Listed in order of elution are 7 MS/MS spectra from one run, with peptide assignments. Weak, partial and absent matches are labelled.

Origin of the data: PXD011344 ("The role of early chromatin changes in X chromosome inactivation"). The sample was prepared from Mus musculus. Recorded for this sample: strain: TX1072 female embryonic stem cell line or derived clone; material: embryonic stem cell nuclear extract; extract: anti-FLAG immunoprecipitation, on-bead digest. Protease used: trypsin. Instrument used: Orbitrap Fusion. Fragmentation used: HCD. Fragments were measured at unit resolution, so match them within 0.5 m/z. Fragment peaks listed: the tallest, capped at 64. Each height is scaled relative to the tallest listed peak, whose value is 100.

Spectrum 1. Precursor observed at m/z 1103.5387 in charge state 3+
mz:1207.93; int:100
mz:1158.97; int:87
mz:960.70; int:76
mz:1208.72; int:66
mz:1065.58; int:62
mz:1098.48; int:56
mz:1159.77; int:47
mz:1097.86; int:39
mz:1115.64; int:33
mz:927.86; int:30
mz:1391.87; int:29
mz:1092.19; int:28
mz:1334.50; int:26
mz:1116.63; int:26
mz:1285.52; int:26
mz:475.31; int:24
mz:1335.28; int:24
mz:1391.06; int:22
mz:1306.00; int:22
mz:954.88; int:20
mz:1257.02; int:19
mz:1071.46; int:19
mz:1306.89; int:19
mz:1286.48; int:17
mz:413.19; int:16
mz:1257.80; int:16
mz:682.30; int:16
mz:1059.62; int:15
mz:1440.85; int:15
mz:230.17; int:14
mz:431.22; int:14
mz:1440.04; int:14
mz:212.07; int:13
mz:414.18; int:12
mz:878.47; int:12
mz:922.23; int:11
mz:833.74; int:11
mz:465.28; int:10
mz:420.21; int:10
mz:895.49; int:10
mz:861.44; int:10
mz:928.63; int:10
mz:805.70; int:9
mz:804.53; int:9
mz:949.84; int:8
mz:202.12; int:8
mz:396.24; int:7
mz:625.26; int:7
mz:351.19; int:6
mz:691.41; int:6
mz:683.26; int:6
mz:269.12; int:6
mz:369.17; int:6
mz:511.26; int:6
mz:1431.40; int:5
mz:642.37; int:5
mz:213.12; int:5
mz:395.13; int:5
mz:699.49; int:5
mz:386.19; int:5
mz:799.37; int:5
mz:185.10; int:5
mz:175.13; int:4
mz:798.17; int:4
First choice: QTSNPNGPVPQYQTTTRVGS(ph)PLTLTDAQTR (prob. 60%) / QTSNPNGPVPQY(ph)QTTTRVGSPLTLTDAQTR (prob. 15%) / QTSNPNGPVPQYQTTTRVGSPLT(ph)LTDAQTR (prob. 5%) / QTSNPNGPVPQYQTTT(ph)RVGSPLTLTDAQTR (prob. 5%)
Positional isomers that this scan does not fully resolve.
Identified fragments for the first candidate:
175.13: y1 +R
475.31: y4 +AQT
691.41: y6 +TD
804.53: y7 +L
1115.64: y10 +PLT
949.84: y17++
1158.97: y20++ +QYQ
1207.93: y21++ +P
805.70: y21+++
1306.00: y23++ +PV
1334.50: y24++ +G
1440.04: y26++ +PN
230.17: b2 +QT
431.22: b4 +SN
642.37: b6 +PN
699.49: b7 +G
895.49: b9 +PV
386.19: y3-H2O
1285.52: y24-H3PO4++
212.07: b2-H2O
413.19: b4-H2O
511.26: b5-NH3
625.26: b6-NH3
682.30: b7-NH3
878.47: b9-NH3
202.12: a2
927.86: y25+++ or y26-H3PO4+++
1257.02: y22++ or y23-H3PO4++
1391.06: y25++ or y26-H3PO4++
683.26: b7-NH3 iso1
1116.63: y10 iso1

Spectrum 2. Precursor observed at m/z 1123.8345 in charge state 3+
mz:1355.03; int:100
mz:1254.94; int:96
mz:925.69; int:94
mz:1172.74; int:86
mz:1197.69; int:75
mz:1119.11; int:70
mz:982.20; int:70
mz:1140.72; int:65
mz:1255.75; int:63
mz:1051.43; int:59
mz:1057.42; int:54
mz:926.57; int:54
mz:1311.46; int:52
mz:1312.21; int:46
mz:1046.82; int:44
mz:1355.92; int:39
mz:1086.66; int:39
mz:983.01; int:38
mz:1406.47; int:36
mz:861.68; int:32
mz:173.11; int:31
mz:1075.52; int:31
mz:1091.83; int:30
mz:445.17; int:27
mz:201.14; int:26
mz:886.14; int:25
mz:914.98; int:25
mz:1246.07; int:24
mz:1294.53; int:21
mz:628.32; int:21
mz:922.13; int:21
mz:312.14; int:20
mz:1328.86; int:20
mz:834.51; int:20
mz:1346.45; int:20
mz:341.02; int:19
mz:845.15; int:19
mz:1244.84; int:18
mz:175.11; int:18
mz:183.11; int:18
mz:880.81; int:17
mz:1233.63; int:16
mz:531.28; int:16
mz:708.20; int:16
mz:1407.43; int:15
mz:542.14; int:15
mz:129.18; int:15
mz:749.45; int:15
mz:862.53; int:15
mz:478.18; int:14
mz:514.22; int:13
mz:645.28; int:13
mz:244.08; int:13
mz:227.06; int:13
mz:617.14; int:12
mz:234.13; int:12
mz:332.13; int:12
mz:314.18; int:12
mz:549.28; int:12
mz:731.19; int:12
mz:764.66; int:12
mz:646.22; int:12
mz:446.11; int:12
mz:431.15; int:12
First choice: LSENNCSLDDWEIGAGHLSSSAFNSEKN(deam)ESK (prob. 85%) / LSEN(deam)NCSLDDWEIGAGHLSSSAFNSEKNESK (prob. 10%)
Positional isomers that this scan does not fully resolve.
Calculated mass: 3368.4739 Da
Identified fragments for the first candidate:
234.13: y2 +SK
478.18: y4 +N(deam)E
1328.86: y12
1197.69: y22++
1254.94: y23++ +D
1355.03: y25++ +SL
1057.42: y29+++
201.14: b2 +LS
1075.52: b30+++
129.18: y1-H2O
1346.45: y25-H2O++
183.11: b2-H2O
312.14: b3-H2O
173.11: a2
861.68: b8 or y16++
1406.47: b12 or y26++

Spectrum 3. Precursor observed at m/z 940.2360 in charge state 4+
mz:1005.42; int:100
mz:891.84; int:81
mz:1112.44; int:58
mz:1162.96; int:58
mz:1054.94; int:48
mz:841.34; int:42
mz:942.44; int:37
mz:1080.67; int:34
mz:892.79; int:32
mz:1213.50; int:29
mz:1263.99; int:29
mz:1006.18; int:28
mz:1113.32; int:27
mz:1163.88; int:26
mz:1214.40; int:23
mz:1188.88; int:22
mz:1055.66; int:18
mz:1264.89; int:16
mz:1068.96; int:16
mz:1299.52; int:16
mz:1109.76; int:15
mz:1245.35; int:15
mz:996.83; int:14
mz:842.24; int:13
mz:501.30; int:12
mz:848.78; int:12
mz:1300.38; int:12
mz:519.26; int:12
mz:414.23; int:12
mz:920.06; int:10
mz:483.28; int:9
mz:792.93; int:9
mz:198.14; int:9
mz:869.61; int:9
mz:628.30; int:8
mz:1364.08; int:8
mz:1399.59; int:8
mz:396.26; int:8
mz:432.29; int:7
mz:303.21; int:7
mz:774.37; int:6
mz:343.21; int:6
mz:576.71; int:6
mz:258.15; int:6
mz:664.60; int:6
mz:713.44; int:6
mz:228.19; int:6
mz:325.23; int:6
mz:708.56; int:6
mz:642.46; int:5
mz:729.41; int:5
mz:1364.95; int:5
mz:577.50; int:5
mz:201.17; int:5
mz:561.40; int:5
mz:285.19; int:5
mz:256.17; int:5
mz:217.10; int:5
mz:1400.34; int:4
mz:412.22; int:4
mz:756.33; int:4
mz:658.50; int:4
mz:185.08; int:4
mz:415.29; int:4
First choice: GSASESPSASVAEATTTDVQVTPTALLQ(deam)LDREQIRK (prob. 50%) / GSASESPSASVAEATTTDVQVTPTALLQLDREQ(deam)IRK (prob. 15%) / GSASESPSASVAEATTTDVQ(deam)VTPTALLQLDREQIRK (prob. 10%) / GSASESPSASVAEATTTDVQVTPTALLQLDREQIRK with an M+1 precursor (prob. 5%)
Identified fragments for the first candidate:
792.93: y13++
841.34: y14++ +P
891.84: y15++ +T
1005.42: y17++ +QV
1054.94: y18++ +V
1112.44: y19++ +D
1162.96: y20++ +T
1263.99: y22++ +TT
1364.08: y24++ +EA
1080.67: y30+++
1109.76: y31+++ +S
432.29: b5
519.26: b6 +S
774.37: b9 +PSA
198.14: b3-H2O
414.23: b5-H2O
501.30: b6-H2O
756.33: b9-H2O
942.44: b11-H2O
1213.50: b14-H2O or y21++
1299.52: y10 or y23++

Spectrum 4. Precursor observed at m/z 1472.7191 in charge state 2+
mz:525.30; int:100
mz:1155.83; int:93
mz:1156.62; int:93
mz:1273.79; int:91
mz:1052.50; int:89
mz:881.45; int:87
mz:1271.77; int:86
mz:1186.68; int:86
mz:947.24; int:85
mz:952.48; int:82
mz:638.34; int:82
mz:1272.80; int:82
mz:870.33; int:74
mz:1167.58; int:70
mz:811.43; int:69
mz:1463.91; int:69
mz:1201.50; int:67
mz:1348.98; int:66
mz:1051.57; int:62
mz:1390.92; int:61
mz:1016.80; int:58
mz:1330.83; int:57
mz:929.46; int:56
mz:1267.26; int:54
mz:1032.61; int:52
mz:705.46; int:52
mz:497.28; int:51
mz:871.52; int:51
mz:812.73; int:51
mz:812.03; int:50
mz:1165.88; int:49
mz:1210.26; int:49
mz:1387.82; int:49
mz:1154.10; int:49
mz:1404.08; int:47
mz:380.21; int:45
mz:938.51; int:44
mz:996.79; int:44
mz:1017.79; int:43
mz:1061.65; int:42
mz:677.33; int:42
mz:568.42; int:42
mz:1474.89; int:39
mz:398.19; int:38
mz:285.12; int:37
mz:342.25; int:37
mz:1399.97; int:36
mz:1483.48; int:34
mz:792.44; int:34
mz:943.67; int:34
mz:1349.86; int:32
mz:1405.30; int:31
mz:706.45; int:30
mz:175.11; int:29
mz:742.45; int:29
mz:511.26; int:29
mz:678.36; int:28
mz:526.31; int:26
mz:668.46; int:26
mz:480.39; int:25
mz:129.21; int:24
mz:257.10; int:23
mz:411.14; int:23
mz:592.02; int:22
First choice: HFLLGHSHGTNWVEYN(deam)VAGWLNYTK (prob. 60%) / HFLLGHSHGTNWVEYNVAGWLNYTK with an M+1 precursor (prob. 35%)
The extra dalton could be deamidation or an isotope peak.
Identified fragments for the first candidate:
411.14: y3 +YTK
525.30: y4 +N
638.34: y5 +L
881.45: y7 +GW
952.48: y8 +A
1051.57: y9 +V
1330.83: y23++
1404.08: y24++ +F
285.12: b2 +HF
398.19: b3 +L
511.26: b4 +L
568.42: b5 +G
705.46: b6 +H
792.44: b7 +S
929.46: b8 +H
1201.50: b11 +GTN
1032.61: b18++
129.21: y1-H2O
380.21: b3-H2O
257.10: a2
677.33: a6
1463.91: p-H2O++
526.31: y4 iso1
706.45: b6 iso1

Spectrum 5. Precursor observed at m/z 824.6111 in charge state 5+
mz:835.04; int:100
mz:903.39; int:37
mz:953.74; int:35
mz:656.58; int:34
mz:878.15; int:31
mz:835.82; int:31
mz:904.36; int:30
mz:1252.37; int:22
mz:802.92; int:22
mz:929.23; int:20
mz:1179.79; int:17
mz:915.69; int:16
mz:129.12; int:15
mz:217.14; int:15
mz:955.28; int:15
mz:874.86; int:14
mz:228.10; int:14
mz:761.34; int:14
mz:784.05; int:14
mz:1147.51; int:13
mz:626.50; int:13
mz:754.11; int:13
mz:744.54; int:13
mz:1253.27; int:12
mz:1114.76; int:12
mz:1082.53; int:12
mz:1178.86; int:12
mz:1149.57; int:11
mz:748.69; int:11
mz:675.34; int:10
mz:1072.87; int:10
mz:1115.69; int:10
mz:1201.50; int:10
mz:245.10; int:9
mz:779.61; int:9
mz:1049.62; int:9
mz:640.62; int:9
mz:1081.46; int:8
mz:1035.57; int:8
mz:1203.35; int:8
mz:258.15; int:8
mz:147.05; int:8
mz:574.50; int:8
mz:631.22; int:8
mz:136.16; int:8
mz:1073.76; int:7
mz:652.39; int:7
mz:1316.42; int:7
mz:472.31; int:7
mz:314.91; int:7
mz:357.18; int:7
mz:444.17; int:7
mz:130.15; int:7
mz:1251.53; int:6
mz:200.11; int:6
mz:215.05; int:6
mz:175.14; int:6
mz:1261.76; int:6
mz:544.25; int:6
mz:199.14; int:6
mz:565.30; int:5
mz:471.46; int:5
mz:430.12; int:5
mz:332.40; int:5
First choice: GRNSEMLDPFLNLEPFSSRPPGAMETEEERLVTIQK with an M+1 precursor (prob. 70%) / GRNSEMLDPFLN(deam)LEPFSSRPPGAMETEEERLVTIQK (prob. 15%)
The extra dalton could be deamidation or an isotope peak.
Identified fragments for the first candidate:
147.05: y1 +K
245.10: y4++ +TIQ
1203.35: y21++
1251.53: y22++ +P
835.04: y22+++
1316.42: y23++ +E
878.15: y23+++
915.69: y24+++ +L
953.74: y25+++ +N
1072.87: y28+++ +PFL
544.25: b5
675.34: b6 +M
903.39: b8 +LD
1147.51: b10 +PF
574.50: b10++
744.54: b13++ +LNL
129.12: y1-H2O
258.15: y2-NH3
472.31: y4-NH3

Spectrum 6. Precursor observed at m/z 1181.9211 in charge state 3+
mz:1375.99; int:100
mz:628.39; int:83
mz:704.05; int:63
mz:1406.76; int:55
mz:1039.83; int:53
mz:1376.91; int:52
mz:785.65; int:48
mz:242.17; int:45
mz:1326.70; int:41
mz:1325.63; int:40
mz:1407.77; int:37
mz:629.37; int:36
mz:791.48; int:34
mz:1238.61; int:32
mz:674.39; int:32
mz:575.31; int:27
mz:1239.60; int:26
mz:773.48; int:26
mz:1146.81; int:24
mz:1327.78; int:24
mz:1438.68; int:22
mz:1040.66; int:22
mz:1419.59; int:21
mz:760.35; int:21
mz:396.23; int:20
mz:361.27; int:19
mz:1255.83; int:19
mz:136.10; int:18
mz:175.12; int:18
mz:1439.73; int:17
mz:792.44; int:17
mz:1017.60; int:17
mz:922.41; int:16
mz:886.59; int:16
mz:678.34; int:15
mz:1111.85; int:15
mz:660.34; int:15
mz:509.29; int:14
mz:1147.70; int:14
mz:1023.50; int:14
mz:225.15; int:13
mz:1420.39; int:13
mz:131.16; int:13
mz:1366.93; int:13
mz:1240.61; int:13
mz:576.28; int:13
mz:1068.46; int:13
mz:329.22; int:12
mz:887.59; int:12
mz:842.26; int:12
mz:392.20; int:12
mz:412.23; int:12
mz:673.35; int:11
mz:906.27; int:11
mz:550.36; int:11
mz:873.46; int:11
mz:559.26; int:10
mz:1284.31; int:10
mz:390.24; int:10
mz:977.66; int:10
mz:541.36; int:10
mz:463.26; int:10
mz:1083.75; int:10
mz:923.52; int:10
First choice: LQSTEFSPSGSEAGSPGLQ(deam)IYPYEMLVVTNKGR (prob. 75%) / LQSTEFSPSGSEAGSPGLQIYPYEMLVVTNKGR with an M+1 precursor (prob. 10%)
The extra dalton could be deamidation or an isotope peak.
Identified fragments for the first candidate:
175.12: y1 +R
575.31: y5
674.39: y6 +V
773.48: y7 +V
886.59: y8 +L
1017.60: y9 +M
509.29: y9++
1406.76: y12 +PYE
704.05: y12++
785.65: y13++ +Y
1039.83: y18++
1083.75: y19++ +S
1255.83: y23++
1284.31: y24++ +G
1375.99: y26++ +PS
1419.59: y27++ +S
242.17: b2 +LQ
329.22: b3 +S
559.26: b5 +TE
225.15: b2-NH3
412.23: b4-H2O
541.36: b5-H2O
873.46: b8-NH3
922.41: b19-H2O++
678.34: a6
136.10: Y immonium
576.28: y5 iso1
887.59: y8 iso1
1407.77: y12 iso1

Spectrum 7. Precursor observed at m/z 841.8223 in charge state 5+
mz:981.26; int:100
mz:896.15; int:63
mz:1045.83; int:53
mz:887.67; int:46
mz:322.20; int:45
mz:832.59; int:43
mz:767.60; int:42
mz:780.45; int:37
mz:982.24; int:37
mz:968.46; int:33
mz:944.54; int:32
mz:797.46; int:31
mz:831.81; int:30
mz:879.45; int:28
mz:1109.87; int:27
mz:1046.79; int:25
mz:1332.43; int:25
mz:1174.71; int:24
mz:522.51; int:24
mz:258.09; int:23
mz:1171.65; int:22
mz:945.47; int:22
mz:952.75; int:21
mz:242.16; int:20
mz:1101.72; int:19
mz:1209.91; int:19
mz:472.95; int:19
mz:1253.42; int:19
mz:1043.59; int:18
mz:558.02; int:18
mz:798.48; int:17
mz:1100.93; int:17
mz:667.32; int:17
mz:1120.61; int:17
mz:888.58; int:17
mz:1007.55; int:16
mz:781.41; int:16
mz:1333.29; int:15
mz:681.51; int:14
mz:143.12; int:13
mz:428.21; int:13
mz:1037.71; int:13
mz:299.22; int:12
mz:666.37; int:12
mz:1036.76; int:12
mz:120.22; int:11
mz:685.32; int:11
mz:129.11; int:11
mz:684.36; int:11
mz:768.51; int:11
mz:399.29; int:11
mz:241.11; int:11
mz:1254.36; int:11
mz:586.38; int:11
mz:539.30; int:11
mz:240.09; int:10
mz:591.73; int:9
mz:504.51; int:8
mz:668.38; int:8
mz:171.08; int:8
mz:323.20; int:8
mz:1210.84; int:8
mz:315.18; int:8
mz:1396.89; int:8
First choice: LAGGNDVGIFVAGIQEGTSAEQEGLQEGDQILKVNTQDFR with an M+1 precursor (prob. 70%) / LAGGNDVGIFVAGIQEGTSAEQEGLQ(deam)EGDQILKVNTQDFR (prob. 10%)
Identified fragments for the first candidate:
322.20: y2 +FR
666.37: y5 +TQD
780.45: y6 +N
879.45: y7 +V
1007.55: y8 +K
504.51: y8++
1120.61: y9 +L
681.51: y11++ +QI
767.60: y13++ +GD
896.15: y15++ +QE
952.75: y16++ +L
981.26: y17++ +G
1045.83: y18++ +E
1109.87: y19++ +Q
1209.91: y21++ +AE
1253.42: y22++ +S
1332.43: y24++ +GT
1396.89: y25++ +E
242.16: b3 +LAG
299.22: b4 +G
684.36: b8
797.46: b9 +I
944.54: b10 +F
472.95: b10++
1043.59: b11 +V
522.51: b11++
558.02: b12++ +A
1171.65: b13 +G
667.32: b8-NH3
120.22: F immonium
668.38: b8-NH3 iso1
781.41: y6 iso1
798.48: b9 iso1
945.47: b10 iso1